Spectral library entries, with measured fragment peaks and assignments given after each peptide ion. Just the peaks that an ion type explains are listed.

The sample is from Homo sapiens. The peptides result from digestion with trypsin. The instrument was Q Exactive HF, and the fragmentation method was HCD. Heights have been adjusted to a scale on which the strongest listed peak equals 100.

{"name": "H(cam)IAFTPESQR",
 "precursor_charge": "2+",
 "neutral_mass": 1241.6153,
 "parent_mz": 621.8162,
 "data": [[86.097,100.00,"imm(L/I)"],[101.071,23.14,"imm(Q)"],[102.055,14.13,"imm(E)"],[110.072,32.15,"imm(H)"],[112.087,6.67,"imm(R-17)"],[120.081,21.54,"imm(F)"],[158.092,12.75,"y1-17"],[167.093,72.32,"a1"],[175.119,82.21,"y1"],[280.178,52.28,"a2"],[308.172,48.86,"b2"],[361.199,12.33,"b3-18"],[379.207,6.70,"b3"],[717.354,8.36,"y6"],[864.427,13.07,"y7"],[935.458,82.43,"y8"],[1048.544,29.87,"y9"]]}
Chance of being right: 85%
Other candidates: (cam)-HIAFTPESQR (5%)

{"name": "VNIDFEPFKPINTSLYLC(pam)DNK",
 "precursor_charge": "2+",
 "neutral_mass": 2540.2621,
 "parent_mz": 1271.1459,
 "data": [[214.119,22.19,"b2"],[217.134,7.10,"internal PF-28"],[245.129,14.09,"internal PF"],[261.156,30.51,"y2"],[276.171,6.94,"internal FK"],[343.162,8.15,"internal NID"],[373.224,40.18,"internal PFK"],[376.184,15.52,"y3"],[392.146,6.82,"internal DFE"],[442.231,12.61,"b4"],[550.229,42.22,"y4"],[589.302,7.83,"b5"],[663.313,28.98,"y5"],[718.341,18.72,"b6"],[790.415,6.64,"y13^2"],[826.377,27.95,"y6"],[912.473,24.37,"y15^2"],[939.459,9.59,"y7"],[1026.493,12.37,"y8"],[1050.534,14.62,"y17^2"],[1127.553,9.55,"y9"],[1164.598,6.34,"y19^2"],[1221.602,6.78,"y20^2"],[1241.591,16.62,"y10"],[1262.135,10.80,"precursor-18^2"],[1262.628,21.25,"precursor-17^2"],[1354.679,8.27,"y11"],[1434.701,9.66,"y12-17"],[1451.724,100.00,"y12"],[1579.811,13.78,"y13"],[1715.897,10.42,"b15"],[1806.918,10.37,"y15-17"],[1823.948,73.42,"y15"],[1878.974,12.98,"b16"],[1952.975,7.98,"y16"],[1992.052,13.95,"b17"],[2281.149,11.83,"b19"]]}
Chance of being right: 90%

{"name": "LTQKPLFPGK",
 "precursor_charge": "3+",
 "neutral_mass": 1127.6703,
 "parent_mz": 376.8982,
 "data": [[84.045,8.71,"imm(Q-17)"],[84.081,29.57,"imm(K-17)"],[86.097,100.00,"imm(L/I)"],[101.071,3.65,"imm(Q)"],[120.081,25.56,"imm(F)"],[129.102,72.51,"y1-18"],[130.087,15.42,"y1-17"],[147.113,27.37,"y1"],[187.144,7.56,"a2"],[197.129,20.58,"b2-18"],[204.135,6.99,"y2"],[215.139,10.39,"b2"],[301.187,25.00,"y3"],[358.214,5.46,"internal PLF"],[448.256,6.29,"y4"],[508.305,3.24,"y9^2"],[658.393,13.83,"y6"],[786.489,4.49,"y7"]]}
Chance of being right: 99%

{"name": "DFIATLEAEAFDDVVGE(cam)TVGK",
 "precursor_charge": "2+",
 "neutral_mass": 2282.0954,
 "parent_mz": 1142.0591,
 "data": [[197.129,15.60,"internal TL-18"],[201.124,14.94,"internal TV"],[204.134,45.55,"y2"],[215.139,15.61,"internal TL"],[235.107,27.40,"a2"],[261.159,21.35,"internal FI"],[263.103,62.91,"b2"],[303.203,19.91,"y3"],[376.187,60.97,"b3"],[404.250,52.16,"y4"],[415.222,14.14,"internal ATLE"],[447.223,30.63,"b4"],[530.263,67.36,"b5-18"],[548.275,31.13,"b5"],[572.307,19.70,"y5-18"],[590.315,54.02,"y5"],[643.348,41.49,"b6-18"],[647.336,85.36,"y6"],[661.352,15.82,"b6"],[746.406,44.78,"y7"],[772.387,27.07,"b7-18"],[790.403,20.29,"b7"],[843.427,25.39,"b8-18"],[845.470,19.03,"y8"],[861.440,22.41,"b8"],[960.497,29.47,"y9"],[990.480,15.00,"b9"],[1061.523,13.82,"b10"],[1075.536,43.05,"y10"],[1222.602,65.59,"y11"],[1293.643,71.59,"y12"],[1404.680,16.03,"y13-18"],[1422.676,68.65,"y13"],[1493.717,100.00,"y14"],[1604.754,13.58,"y15-18"],[1622.769,72.24,"y15"],[1735.846,40.59,"y16"],[1836.889,30.72,"y17"]]}
Chance of being right: 90%

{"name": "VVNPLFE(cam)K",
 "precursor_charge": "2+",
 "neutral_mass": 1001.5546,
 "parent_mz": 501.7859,
 "data": [[70.066,42.21,"imm(P)"],[72.081,100.00,"imm(V)"],[84.081,8.38,"imm(K-17)"],[86.097,42.65,"imm(L/I)"],[87.056,8.60,"imm(N)"],[120.081,13.16,"imm(F)"],[129.102,15.62,"y1-18"],[130.086,3.47,"y1-17"],[147.113,8.75,"y1"],[171.149,69.78,"a2"],[183.149,4.50,"internal PL-28"],[186.124,7.23,"internal VN-28"],[199.144,32.45,"b2"],[211.144,5.37,"internal PL"],[212.103,5.17,"internal NP"],[214.119,9.55,"internal VN"],[313.186,6.13,"b3"],[315.167,3.12,"y2-18"],[325.188,5.83,"internal NPL"],[333.178,9.50,"y2"],[334.139,7.28,"internal FE(cam)"],[345.695,9.72,"y5^2"],[358.212,2.94,"internal PLF"],[480.247,23.67,"y3"],[544.274,5.26,"internal PLFE(cam)"],[593.330,7.61,"y4"],[690.381,38.16,"y5"],[786.411,3.69,"y6-18"],[787.394,4.10,"y6-17"],[804.423,23.17,"y6"]]}
Chance of being right: 90%